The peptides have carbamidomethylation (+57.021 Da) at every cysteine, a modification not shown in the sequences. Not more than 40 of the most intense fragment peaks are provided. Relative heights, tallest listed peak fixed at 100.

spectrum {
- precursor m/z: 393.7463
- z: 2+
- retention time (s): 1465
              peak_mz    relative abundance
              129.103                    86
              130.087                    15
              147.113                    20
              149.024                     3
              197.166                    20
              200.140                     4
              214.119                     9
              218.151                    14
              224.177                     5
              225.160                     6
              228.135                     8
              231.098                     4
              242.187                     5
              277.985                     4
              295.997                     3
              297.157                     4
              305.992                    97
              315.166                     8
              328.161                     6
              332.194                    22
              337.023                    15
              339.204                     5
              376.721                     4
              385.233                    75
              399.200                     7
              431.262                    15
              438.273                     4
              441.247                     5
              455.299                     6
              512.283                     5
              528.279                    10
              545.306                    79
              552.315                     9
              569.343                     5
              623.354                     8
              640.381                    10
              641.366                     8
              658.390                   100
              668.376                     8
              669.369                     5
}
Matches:
* KLNVNAK (secure, 99%)
Mods: none
Formula: C34H63N11O10
Precursor error: +2.7 ppm
Backbone bonds with an ion: 6 of 6
Protein: Eukaryotic peptide chain release factor GTP-binding subunit ERF3B (GSPT2, Q8IYD1)
Precursor neutral mass: 785.478 Da
Order not shown by the fragments: none
Ion assignments: 129.103 [y1-H2O] | 130.087 [y1-NH3] | 147.113 [y1] | 200.140 [y2-H2O] | 214.119 [int. NV] | 218.151 [y2] | 224.177 [b2-H2O] | 225.160 [b2-NH3] | 228.135 [int. LN] | 242.187 [b2] | 315.166 [y3-NH3] | 328.161 [int. NVN] | 332.194 [y3] | 339.204 [b3-NH3] | 385.233 [parent-NH3(2+)] | 399.200 [int. NVNA] | 431.262 [y4] | 438.273 [b4-NH3] | 441.247 [int. LNVN] | 455.299 [b4] | 528.279 [y5-NH3] | 545.306 [y5] | 552.315 [b5-NH3] | 569.343 [b5] | 623.354 [b6-NH3] | 640.381 [b6] | 641.366 [y6-NH3] | 658.390 [y6]

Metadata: Organism(s): Homo sapiens. Enzymatic digestion was performed using trypsin. Peptide fragmentation: HCD.